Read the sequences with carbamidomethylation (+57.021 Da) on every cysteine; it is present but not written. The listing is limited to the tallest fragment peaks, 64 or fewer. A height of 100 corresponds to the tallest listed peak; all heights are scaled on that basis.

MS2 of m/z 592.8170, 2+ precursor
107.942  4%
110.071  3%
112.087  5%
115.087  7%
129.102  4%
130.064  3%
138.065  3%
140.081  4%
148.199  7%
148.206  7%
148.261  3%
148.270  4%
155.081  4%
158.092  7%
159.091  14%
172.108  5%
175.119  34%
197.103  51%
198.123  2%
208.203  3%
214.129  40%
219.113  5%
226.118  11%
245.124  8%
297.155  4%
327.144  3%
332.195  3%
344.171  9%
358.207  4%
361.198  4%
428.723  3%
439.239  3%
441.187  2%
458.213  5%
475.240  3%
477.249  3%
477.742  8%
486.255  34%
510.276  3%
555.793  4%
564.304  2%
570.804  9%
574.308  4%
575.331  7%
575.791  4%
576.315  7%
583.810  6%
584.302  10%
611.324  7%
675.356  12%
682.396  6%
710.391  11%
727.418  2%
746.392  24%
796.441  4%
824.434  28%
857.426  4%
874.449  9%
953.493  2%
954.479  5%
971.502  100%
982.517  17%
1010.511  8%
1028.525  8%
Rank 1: GRPQATVNWR, probability 0.99
Modified residues: none
Molecular formula: C51H81N19O14
Precursor error: -1.3 ppm
Intensity explained: 81%
Cleavages seen: 9 of 9
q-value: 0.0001
Protein match: Titin (TTN, Q8WZ42)
Taxon: Homo sapiens
Neutral mass: 1183.619 Da
Order not fixed by the main ion series: none
Peaks accounted for:
y1: 175.119
y2: 361.198
y3: 475.240
y4: 574.308
y5: 675.356
y6: 746.392
y7: 874.449
y8: 971.502
y8++: 486.255
y9++: 564.304
b2: 214.129
b4: 439.239
b5: 510.276
b6: 611.324
b7: 710.391
b8: 824.434
b9: 1010.511
y1-NH3: 158.092
y2-NH3: 344.171
y3-NH3: 458.213
y7-NH3: 857.426
y7-H2O++: 428.723
y8-H2O: 953.493
y8-NH3: 954.479
y8-H2O++: 477.249
y8-NH3++: 477.742
y9-NH3++: 555.793
b2-NH3: 197.103
a7: 682.396
a8: 796.441
a9: 982.517
p-H2O++: 583.810
p-NH3++: 584.302
int. PQ-CO: 198.123
int. PQ: 226.118
int. PQA: 297.155
immonium R-NH3: 112.087
immonium W: 159.091

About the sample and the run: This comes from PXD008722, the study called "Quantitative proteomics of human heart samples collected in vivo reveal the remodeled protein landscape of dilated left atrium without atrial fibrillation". Sample from Homo sapiens. Proteolytic enzyme: trypsin. Acquisition details: instrument Q Exactive, fragmentation HCD.